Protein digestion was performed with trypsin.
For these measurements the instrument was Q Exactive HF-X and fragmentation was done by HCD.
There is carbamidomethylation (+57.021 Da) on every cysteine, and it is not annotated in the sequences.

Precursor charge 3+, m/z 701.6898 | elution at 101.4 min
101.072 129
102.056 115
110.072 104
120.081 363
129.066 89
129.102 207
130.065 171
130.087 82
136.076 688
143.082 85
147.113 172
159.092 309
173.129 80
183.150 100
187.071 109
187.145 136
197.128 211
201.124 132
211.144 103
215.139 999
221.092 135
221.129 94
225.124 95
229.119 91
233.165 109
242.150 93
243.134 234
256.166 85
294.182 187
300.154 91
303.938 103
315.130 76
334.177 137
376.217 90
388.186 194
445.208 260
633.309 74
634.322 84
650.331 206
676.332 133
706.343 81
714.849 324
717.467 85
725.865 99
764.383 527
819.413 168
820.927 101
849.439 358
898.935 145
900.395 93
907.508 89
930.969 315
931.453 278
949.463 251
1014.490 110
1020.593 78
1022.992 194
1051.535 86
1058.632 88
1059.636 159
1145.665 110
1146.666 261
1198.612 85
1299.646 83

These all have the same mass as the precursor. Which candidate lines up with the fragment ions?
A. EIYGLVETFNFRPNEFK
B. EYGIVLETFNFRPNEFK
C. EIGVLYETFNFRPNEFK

(A)
b and y ions that find a matching peak: 13 for A, 9 for B and 11 for C.

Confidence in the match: very high
Labelled peaks:
102.06	a1
120.08	F immonium
129.10	y1-H2O
130.09	y1-NH3
136.08	Y immonium
147.11	y1
201.12	internal VE-CO
215.14	a2
221.09	internal YG
225.12	b2-H2O
229.12	internal VE
243.13	b2
294.18	y2
334.18	internal IYG
388.19	b3-H2O
445.21	b4-H2O
634.32	y5
650.33	y10^2
706.34	y11-NH3^2
714.85	y11^2
764.38	y12^2
820.93	y13^2
849.44	y14^2
930.97	y15^2
1051.54	y8
1198.61	y9
1299.65	y10